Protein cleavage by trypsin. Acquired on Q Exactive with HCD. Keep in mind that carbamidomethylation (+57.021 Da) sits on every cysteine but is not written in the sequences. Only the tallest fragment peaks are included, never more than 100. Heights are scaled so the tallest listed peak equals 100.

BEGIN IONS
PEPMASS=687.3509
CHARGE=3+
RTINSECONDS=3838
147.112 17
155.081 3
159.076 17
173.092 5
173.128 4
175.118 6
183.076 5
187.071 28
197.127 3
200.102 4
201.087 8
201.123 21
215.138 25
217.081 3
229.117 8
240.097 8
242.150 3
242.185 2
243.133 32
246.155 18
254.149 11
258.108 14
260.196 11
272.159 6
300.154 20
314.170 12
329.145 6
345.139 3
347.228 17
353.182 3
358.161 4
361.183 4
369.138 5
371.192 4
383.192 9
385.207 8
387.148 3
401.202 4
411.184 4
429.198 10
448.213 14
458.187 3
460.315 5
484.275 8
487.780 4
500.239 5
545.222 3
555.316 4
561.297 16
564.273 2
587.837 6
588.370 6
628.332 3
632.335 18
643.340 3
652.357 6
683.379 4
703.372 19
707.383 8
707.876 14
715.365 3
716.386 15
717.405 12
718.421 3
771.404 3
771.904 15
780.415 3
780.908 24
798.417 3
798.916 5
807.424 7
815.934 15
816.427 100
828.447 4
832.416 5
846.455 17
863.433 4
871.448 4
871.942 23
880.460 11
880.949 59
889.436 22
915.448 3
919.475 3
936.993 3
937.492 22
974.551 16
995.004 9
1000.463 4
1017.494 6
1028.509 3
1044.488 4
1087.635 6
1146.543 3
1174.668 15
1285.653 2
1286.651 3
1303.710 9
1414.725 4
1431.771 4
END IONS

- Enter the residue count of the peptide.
  A total of 18 residues.

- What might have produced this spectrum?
  ADLEAQ[+0.9840]QESLKEEQLSLK (95%)

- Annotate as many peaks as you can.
  816.427: y14 2+, 880.949: y15 2+, 243.133: internal-LE, 187.071: b2, 215.138: internal-LE-CO, 780.908: y13 2+, 871.942: y15-H2O 2+, 937.492: y16 2+, 201.123: internal-SL, 300.154: b3, 846.455: y7, 159.076: a2, 347.228: y3, 147.112: y1, 974.551: y8, 771.904: y13-H2O 2+, 1174.668: y10, 716.386: y12 2+, 707.876: y12-NH3 2+, 258.108: internal-Q[+0.9840]Q, 314.170: internal-LEA, 717.405: y6, 260.196: y2, 429.198: b4, 1303.710: y11, 995.004: y17 2+, 201.087: internal-EA, 229.117: internal-DL, 707.383: y12-H2O 2+, 807.424: y14-H2O 2+, 588.370: y5, 1087.635: y9, 329.145: internal-AQ[+0.9840]Q, 652.357: y11 2+, 587.837: y10 2+, 272.159: a3, 173.092: internal-EA-CO, 460.315: y4, 369.138: internal-Q[+0.9840]QE-H2O, 183.076: internal-EA-H2O, 500.239: b5, 358.161: internal-DLE, 401.202: a4, 371.192: internal-EQL, 828.447: y7-H2O, 173.128: internal-SL-CO, 1431.771: y12, 487.780: y8 2+, 411.184: b4-H2O, 242.150: internal-QL, 387.148: internal-Q[+0.9840]QE, 353.182: internal-EQL-H2O, 217.081: internal-ES, 345.139: internal-QES, 458.187: internal-EAQ[+0.9840]Q, 242.185: y2-H2O

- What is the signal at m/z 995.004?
  The ion y17 2+ accounts for m/z 995.004: the last 17 residues (DLEAQQESLKEEQLSLK), charge 2+.

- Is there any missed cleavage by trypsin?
  The enzyme failed to cut after K11, giving a count of 1.

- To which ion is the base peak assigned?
  m/z 816.427 corresponds to y14 2+, i.e. the last 14 residues (AQQESLKEEQLSLK), charge 2+.